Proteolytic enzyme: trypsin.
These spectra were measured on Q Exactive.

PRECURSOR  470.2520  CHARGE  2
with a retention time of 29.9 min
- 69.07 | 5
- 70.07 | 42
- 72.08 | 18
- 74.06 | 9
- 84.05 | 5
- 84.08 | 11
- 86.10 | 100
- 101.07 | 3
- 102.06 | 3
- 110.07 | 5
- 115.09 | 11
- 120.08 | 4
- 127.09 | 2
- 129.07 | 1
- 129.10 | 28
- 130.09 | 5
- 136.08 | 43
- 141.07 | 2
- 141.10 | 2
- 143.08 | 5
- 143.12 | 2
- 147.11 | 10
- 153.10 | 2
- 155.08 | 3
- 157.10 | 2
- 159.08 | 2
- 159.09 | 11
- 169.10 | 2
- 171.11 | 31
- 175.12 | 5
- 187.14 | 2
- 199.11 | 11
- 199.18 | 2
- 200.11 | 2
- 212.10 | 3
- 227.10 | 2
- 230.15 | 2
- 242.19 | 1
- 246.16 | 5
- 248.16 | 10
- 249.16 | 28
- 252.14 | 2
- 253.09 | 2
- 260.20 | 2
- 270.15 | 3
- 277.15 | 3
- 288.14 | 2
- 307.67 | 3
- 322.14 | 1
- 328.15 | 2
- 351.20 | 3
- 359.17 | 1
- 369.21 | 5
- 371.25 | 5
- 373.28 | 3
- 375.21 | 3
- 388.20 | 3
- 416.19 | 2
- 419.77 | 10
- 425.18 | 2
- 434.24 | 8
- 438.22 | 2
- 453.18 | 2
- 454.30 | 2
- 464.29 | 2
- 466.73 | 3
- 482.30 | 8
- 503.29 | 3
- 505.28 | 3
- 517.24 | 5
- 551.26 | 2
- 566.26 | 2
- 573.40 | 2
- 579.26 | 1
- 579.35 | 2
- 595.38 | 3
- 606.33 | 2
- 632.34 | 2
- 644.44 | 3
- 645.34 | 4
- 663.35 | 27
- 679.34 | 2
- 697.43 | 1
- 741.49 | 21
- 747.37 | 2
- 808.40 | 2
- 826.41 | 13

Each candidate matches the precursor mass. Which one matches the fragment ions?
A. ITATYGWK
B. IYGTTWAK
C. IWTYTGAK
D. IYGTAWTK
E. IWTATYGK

Candidate D, IYGTAWTK. Matched b and y ions by option: 2 for A, 6 for B, 3 for C, 8 for D and 3 for E.

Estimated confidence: 99%
Peak annotations:
86.10	imm. L/I
136.08	imm. Y
249.16	a2
129.10	y1-H2O
663.35	y6
826.41	y7
159.09	imm. W
84.08	imm. K-NH3
147.11	y1
248.16	y2
74.06	imm. T
434.24	y3
130.09	y1-NH3
645.34	y6-H2O
277.15	b2
505.28	y4
159.08	internal GT
606.33	y5
230.15	y2-H2O
288.14	internal WT
416.19	internal GTAW
141.07	internal GT-H2O
808.40	y7-H2O
322.14	internal YGT
359.17	internal TAW